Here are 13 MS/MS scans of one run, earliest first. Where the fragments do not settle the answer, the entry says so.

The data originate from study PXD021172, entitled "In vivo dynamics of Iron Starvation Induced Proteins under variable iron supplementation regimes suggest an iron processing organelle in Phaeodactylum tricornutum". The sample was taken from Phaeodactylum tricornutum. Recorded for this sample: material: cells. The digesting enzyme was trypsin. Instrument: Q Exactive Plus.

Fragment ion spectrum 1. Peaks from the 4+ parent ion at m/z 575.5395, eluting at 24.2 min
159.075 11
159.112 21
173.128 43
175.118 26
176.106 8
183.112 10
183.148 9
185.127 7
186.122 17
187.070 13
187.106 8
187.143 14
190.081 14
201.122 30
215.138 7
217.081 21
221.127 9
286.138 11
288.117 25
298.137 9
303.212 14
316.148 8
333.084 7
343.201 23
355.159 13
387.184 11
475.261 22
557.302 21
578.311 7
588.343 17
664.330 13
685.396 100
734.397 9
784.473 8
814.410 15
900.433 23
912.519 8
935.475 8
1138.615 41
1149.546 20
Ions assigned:
303.212 → y2
475.261 → y4
588.343 → y5
685.396 → y6
343.201 → y6 2+
912.519 → y8
1138.615 → y10
734.397 → y14 2+
814.410 → y15 2+
900.433 → y16 2+
201.122 → b2
316.148 → b3
387.184 → b4
183.112 → b2-H2O
298.137 → b3-H2O
173.128 → a2
159.075 → int(DA-CO)
185.127 → int(AI)
186.122 → int(GK)
187.070 → int(DA)
217.081 → int(TD)
286.138 → int(ID(cam))
288.117 → int(TDA)
333.084 → int(D(cam)C(cam))
355.159 → int(PEQ)
Proposed sequence: VTDAID(cam)C(cam)GSGKPEQVPLGDRK [0.75] / something else [0.25]

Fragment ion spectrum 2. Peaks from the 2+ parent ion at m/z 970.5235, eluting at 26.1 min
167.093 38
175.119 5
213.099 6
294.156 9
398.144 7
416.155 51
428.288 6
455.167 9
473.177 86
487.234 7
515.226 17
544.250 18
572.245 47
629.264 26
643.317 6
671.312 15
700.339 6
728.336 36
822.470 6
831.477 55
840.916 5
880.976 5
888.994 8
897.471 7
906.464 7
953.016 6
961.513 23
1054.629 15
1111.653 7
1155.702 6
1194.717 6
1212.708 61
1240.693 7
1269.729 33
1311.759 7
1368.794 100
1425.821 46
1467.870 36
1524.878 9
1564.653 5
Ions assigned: no assignments
Proposed sequence: no reliable match

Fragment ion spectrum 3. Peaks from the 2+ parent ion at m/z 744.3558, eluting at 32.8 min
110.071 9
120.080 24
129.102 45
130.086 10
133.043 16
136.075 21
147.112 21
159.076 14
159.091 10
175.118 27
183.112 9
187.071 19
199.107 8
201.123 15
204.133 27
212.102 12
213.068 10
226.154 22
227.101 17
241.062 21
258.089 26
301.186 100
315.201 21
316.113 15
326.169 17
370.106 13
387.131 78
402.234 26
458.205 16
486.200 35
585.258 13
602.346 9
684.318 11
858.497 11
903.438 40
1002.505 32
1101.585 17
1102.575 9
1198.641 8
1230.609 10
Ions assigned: no assignments
Proposed sequence: no reliable match

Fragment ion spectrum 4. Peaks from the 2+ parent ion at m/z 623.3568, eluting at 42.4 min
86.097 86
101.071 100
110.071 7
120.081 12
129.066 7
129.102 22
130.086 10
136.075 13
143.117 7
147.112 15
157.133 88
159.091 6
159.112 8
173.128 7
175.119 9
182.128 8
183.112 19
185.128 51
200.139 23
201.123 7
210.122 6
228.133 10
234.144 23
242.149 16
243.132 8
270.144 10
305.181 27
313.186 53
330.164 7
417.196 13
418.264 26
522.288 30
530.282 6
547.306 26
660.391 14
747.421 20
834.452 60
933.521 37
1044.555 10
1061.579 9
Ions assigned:
147.112 → y1
305.181 → y3
418.264 → y4
547.306 → y5
660.391 → y6
747.421 → y7
834.452 → y8
933.521 → y9
1061.579 → y10
185.128 → b2
313.186 → b3
129.102 → y1-H2O
130.086 → y1-NH3
530.282 → y5-NH3
1044.555 → y10-NH3
522.288 → y10-H2O 2+
157.133 → a2
173.128 → int(SI-CO)
183.112 → int(SI-H2O)
200.139 → int(QV-CO)
201.123 → int(SI)
228.133 → int(QV)
242.149 → int(LQ)
243.132 → int(IE)
330.164 → int(SIE)
417.196 → int(SSIE)
86.097 → Imm-L/I
101.071 → Imm-Q
Proposed sequence: ALQVSSIELTGK [0.75] / something else [0.25]

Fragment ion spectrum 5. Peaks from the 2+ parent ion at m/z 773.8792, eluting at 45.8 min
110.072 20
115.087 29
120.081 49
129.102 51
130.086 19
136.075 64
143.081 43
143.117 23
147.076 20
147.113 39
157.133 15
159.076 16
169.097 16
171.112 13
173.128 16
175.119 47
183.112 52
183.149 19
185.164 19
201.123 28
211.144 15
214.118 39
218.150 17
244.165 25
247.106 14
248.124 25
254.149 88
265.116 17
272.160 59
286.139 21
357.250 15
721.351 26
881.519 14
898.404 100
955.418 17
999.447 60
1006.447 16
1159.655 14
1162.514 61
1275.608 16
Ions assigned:
175.119 → y1
898.404 → y6
999.447 → y7
1162.514 → y8
1275.608 → y9
201.123 → b2
272.160 → b3
183.112 → b2-H2O
254.149 → b3-H2O
173.128 → a2
244.165 → a3
159.076 → int(SA)
247.106 → int(YT-H2O)
265.116 → int(YT)
136.075 → Imm-Y
Proposed sequence: ISALYTPYNYE(cam)R [0.70] / something else [0.30]

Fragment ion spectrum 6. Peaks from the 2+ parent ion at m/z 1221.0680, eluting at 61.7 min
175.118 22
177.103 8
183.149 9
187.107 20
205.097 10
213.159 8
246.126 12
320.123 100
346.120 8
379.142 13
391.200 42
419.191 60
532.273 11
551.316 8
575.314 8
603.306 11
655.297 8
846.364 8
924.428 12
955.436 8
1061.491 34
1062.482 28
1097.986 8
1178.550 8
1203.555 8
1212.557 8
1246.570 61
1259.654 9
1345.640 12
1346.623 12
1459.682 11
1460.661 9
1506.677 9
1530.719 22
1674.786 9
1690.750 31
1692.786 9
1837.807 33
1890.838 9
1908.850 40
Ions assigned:
551.316 → y5
924.428 → y8
1061.491 → y9
1246.570 → y11
1345.640 → y12
1459.682 → y13
1530.719 → y14
1690.750 → y15
1837.807 → y16
1908.850 → y17
205.097 → b2
320.123 → b3
419.191 → b4
532.273 → b5
603.306 → b6
1097.986 → b20 2+
1890.838 → y17-H2O
177.103 → a2
391.200 → a4
575.314 → a6
213.159 → int(VI)
346.120 → int(C(cam)AN)
379.142 → int(AFC(cam))
Proposed sequence: GFDVIAFC(cam)ANVGQHEEDFSAVK via the M+1 peak [0.99]
Backbone bonds with an ion: 14 of 21

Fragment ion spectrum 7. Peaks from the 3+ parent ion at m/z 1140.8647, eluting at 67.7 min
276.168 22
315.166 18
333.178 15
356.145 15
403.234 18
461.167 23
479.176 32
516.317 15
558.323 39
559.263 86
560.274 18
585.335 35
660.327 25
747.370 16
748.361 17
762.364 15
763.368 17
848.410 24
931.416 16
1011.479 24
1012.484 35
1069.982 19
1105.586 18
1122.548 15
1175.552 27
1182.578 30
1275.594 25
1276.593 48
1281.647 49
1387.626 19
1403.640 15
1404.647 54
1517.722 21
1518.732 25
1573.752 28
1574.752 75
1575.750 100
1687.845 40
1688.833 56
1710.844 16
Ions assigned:
333.178 → y3
1069.982 → y19 2+
403.234 → b4
516.317 → b5
1182.578 → b11
1281.647 → b12
315.166 → y3-H2O
356.145 → int(PEE)
Proposed sequence: LAAFLLHGEDDVPTFFGGPANHDEFYPEEGK via the M+1 peak [0.45] / LAAFLLHGEDDVPTFFGGPAN(deam)HDEFYPEEGK [0.15] / something else [0.40]
Either deamidation, or the instrument picked a heavier isotope.

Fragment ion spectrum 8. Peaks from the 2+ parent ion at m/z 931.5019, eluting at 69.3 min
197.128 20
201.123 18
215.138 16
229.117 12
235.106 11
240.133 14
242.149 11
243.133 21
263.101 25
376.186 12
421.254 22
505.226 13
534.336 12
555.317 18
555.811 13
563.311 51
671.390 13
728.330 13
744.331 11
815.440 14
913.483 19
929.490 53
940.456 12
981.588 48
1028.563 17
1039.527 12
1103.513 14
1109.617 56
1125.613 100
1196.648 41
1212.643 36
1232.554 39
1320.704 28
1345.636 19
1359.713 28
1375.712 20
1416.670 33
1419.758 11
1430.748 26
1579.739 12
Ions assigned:
981.588 → y8
1320.704 → y11
1419.758 → y12
240.133 → b3-H2O
Proposed sequence: ASVANVDH(ox)APPLSIWLR [0.40] / something else [0.60]

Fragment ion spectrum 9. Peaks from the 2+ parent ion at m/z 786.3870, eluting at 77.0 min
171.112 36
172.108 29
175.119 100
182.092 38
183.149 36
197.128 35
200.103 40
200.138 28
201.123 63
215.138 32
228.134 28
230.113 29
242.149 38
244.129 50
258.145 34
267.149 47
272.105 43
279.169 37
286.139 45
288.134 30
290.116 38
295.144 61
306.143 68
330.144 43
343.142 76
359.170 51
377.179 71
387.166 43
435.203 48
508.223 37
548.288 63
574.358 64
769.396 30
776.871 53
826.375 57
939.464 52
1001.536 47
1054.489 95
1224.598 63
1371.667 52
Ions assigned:
175.119 → y1
435.203 → y3
548.288 → y4
826.375 → y6
939.464 → y7
1054.489 → y8
1224.598 → y10
1371.667 → y11
200.103 → b2
182.092 → b2-H2O
330.144 → b3-NH3
387.166 → b4-NH3
172.108 → a2
776.871 → p-H2O 2+
171.112 → int(GI)
286.139 → int(GID)
Proposed sequence: QAFGIDIYDLMER via the M+1 peak [0.99]
Backbone bonds with an ion: 8 of 12

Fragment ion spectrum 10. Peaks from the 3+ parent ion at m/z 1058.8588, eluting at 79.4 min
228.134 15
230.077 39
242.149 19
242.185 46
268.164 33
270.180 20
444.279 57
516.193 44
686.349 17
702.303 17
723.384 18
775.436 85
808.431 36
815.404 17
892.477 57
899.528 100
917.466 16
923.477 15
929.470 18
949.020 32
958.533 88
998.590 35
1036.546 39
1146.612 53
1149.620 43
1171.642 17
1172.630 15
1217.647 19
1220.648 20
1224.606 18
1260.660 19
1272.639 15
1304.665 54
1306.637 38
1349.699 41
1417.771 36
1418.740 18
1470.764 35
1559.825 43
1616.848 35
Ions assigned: no assignments
Proposed sequence: no reliable match

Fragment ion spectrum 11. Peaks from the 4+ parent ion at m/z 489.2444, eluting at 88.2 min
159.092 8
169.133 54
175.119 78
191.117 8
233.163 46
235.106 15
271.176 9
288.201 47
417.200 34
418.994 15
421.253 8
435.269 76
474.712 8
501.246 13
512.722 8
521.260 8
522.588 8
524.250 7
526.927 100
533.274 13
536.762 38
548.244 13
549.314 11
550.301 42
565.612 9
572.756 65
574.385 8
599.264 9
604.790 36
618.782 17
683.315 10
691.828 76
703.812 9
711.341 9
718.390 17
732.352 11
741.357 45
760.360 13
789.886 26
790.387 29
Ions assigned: no assignments
Proposed sequence: no reliable match

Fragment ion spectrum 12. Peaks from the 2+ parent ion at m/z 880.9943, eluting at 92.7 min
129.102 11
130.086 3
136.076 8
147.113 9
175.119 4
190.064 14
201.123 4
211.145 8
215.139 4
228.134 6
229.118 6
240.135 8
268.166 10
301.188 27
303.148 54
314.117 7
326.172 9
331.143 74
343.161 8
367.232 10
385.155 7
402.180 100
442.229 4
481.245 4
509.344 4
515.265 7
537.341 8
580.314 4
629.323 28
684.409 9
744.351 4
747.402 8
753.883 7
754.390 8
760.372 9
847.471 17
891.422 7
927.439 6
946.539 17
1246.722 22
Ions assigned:
147.113 → y1
301.188 → y3
1246.722 → y12
331.143 → b2
402.180 → b3
515.265 → b4
129.102 → y1-H2O
130.086 → y1-NH3
190.064 → a1
303.148 → a2
211.145 → int(IP)
268.166 → int(IPG)
367.232 → int(PGLV)
481.245 → int(GLFY)
537.341 → int(PGLVGL)
136.076 → Imm-Y
Proposed sequence: (cam)-C(cam)LAIPGLVGLFYVPGK [0.40] / something else [0.60]

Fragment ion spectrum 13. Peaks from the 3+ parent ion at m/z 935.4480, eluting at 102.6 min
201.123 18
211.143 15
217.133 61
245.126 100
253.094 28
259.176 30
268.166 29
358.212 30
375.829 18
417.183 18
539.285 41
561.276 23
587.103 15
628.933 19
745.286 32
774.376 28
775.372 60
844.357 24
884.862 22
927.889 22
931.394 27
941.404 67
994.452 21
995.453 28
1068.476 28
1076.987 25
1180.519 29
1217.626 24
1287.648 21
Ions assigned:
539.285 → y4
1287.648 → y11
253.094 → b2
745.286 → b6
844.357 → b7
931.394 → b8
884.862 → b16 2+
941.404 → b17 2+
1076.987 → b20 2+
1068.476 → b20-NH3 2+
268.166 → int(GLP)
358.212 → int(LPF)
Proposed sequence: HDSQNYVSPGFDGLDNLITGLPFLY plus a sodium ion in place of a proton (+21.982 Da), site not determined [0.40] / something else [0.60]